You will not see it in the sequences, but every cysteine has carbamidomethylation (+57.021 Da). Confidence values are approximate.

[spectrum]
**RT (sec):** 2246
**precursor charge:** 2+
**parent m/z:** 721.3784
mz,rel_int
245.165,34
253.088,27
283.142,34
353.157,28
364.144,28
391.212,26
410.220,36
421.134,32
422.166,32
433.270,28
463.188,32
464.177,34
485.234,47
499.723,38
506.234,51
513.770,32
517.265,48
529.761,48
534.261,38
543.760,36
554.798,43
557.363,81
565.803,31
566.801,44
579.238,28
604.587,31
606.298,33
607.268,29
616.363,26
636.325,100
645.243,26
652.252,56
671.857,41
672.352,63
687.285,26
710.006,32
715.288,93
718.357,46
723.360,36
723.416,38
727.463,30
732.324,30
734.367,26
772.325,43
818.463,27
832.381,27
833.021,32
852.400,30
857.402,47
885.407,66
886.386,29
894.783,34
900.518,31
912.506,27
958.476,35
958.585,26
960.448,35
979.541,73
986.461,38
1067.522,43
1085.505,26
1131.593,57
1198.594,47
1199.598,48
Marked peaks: {"557.363": "y5", "727.463": "y7", "979.541": "y9", "554.798": "y10^2", "636.325": "y11^2", "671.857": "y12^2", "715.288": "b6", "772.325": "b7", "885.407": "b8", "986.461": "b9", "1085.505": "b10", "1198.594": "b11", "1067.522": "b10-H2O", "534.261": "b10-H2O^2", "857.402": "a8", "364.144": "int. AYE", "672.352": "y12^2 M+1", "1199.598": "b11 M+1"}
First choice: VAYEDHGITVLPK
ID confidence: 0.99
Could also be: none
Modifications: none; Molecular formula: C66H104N16O20; Theoretical neutral mass: 1440.7613 Da; Precursor mass error: -13.2 ppm; Matched intensity: 38%; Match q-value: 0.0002; Cleavage: one end was not made by the enzyme; Residues the ladder does not order: D5-H6, P12-K13

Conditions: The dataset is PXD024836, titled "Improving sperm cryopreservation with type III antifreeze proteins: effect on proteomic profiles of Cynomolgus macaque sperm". Recorded for this sample: organism: Macaca fascicularis; material: sperm. Proteins were cut into peptides with trypsin. Instrument: timsTOF Pro.